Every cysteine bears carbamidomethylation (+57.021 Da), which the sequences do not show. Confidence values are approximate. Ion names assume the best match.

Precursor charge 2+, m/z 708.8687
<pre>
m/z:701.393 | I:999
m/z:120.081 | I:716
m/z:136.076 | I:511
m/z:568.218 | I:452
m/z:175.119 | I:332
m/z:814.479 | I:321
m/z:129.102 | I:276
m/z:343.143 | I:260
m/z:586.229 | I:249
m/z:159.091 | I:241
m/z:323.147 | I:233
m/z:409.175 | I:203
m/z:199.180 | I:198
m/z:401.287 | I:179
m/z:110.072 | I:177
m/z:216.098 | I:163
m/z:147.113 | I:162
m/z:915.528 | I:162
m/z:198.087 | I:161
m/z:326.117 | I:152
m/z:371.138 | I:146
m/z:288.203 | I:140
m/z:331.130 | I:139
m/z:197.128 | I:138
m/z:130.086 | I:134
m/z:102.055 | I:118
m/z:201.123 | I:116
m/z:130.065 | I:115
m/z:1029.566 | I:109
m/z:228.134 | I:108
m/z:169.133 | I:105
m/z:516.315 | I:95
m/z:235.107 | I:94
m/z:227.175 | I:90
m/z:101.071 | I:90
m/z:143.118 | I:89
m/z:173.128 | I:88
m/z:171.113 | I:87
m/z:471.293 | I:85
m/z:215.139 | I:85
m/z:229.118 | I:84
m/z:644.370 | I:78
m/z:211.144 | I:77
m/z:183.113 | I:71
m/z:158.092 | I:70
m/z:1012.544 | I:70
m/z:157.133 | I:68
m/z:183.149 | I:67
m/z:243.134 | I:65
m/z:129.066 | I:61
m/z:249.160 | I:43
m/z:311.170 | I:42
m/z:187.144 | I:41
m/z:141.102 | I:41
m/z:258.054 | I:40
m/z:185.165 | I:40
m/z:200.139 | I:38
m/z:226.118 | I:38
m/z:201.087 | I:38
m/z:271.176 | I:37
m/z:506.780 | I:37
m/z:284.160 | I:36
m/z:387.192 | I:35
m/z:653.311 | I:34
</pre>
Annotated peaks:
701.39 y6
175.12 y1
814.48 y7
586.23 b5-17
401.29 y3
915.53 y8
371.14 b3-17
288.20 y2
1029.57 y9
516.32 y4
101.07 Imm-Q
644.37 y5
158.09 y1-17
1012.54 y9-17
258.05 b2-17
271.18 y2-17
506.78 y9-17^2
Best match: CNINTIGQDLLR (very high)
Formula: C58H101N19O20S | Bonds covered: 9 of 11 | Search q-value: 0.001

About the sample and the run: Digestion protease: trypsin. The peptide ions were fragmented by HCD; the mass spectrometer was Q Exactive.